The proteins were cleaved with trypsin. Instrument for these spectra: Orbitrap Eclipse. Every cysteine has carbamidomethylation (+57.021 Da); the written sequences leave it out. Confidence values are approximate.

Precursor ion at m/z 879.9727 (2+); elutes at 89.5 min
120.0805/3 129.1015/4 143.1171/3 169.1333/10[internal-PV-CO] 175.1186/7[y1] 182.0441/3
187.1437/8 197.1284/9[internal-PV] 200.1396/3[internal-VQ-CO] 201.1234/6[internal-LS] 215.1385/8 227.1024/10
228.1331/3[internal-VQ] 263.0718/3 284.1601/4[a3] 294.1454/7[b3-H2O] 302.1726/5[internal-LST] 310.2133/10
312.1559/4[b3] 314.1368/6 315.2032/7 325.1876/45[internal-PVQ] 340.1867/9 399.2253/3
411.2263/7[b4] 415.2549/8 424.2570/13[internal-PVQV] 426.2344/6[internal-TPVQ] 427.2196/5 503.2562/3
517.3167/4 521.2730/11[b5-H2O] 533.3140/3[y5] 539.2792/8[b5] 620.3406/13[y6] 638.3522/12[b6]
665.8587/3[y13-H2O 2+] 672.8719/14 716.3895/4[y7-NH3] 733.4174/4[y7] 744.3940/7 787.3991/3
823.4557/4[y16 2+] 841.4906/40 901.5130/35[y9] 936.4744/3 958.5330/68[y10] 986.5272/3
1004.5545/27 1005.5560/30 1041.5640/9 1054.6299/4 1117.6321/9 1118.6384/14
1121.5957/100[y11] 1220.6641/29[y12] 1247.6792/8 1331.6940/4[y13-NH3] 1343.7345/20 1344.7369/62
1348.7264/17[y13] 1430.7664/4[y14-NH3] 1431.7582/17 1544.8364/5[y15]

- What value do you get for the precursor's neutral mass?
  Taking the proton mass 1.00728 off the m/z and then multiplying by 2 gives 1757.931 Da.

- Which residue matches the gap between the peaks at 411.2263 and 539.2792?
  The difference is 128.0529, which corresponds to glutamine (Q), residue mass 128.0586.

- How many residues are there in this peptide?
  Length: 17 residues.

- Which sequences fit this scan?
  [+42.0106]-ATPVQVYGPALSTAVSR
Certainty: 99%

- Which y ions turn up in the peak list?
  y1, y5, y6, y7, y9, y10, y11, y12, y13, y15 and y16.